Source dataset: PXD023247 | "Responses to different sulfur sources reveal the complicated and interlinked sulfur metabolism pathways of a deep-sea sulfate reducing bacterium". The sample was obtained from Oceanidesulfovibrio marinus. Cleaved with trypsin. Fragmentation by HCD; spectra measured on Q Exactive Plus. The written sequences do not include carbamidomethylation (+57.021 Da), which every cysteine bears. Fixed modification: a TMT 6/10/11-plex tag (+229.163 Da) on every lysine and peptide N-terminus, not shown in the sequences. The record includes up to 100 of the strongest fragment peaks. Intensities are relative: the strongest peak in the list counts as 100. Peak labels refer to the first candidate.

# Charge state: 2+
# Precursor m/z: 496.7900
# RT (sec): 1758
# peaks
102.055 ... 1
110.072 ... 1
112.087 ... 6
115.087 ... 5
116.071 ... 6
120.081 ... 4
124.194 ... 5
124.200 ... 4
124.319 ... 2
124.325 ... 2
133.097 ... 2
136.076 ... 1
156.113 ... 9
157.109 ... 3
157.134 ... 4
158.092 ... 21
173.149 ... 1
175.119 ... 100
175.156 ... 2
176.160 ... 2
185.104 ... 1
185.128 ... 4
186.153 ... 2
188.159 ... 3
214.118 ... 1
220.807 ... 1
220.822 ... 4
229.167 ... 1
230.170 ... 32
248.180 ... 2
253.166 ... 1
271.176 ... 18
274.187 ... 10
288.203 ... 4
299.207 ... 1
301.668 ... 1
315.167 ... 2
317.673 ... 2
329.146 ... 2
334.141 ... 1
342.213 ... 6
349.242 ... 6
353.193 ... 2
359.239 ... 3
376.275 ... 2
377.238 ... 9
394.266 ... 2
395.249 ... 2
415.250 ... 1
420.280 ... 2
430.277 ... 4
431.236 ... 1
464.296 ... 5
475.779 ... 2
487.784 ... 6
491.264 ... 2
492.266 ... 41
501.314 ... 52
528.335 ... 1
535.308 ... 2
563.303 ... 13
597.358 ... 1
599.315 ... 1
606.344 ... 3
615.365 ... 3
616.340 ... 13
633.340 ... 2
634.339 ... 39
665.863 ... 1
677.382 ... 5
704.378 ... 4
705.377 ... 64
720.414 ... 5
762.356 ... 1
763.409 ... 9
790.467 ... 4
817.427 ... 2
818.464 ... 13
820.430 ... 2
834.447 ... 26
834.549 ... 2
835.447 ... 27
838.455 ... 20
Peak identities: 175.119 [y1] | 705.377 [b5] | 501.314 [y5] | 492.266 [b2] | 634.339 [b4] | 230.170 [intact tag] | 158.092 [y1-17] | 271.176 [y2-17] | 563.303 [b3] | 818.464 [b6] | 616.340 [y6] | 377.238 [b1] | 342.213 [y3-17] | 349.242 [a1] | 487.784 [precursor-18(2+)] | 112.087 [immonium R-17] | 677.382 [a5] | 157.134 [int(AL-28)] | 288.203 [y2] | 790.467 [a6] | 430.277 [y4] | 185.128 [int(AL)] | 120.081 [immonium F] | 606.344 [a4] | 157.109 [y1-18] | 359.239 [y3] | 535.308 [a3] | 329.146 [int(DAAA)] | 214.118 [int(AAA)] | 599.315 [y6-17]
Likeliest peptide: FDAAALR
Est. probability: 0.99
Theoretical neutral mass: 991.5654 Da | Precursor error: +0.1 ppm | Explained intensity: 70% | Bonds covered: 6 of 6 | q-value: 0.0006 | Species: Oceanidesulfovibrio marinus | Measured neutral mass: 991.565 Da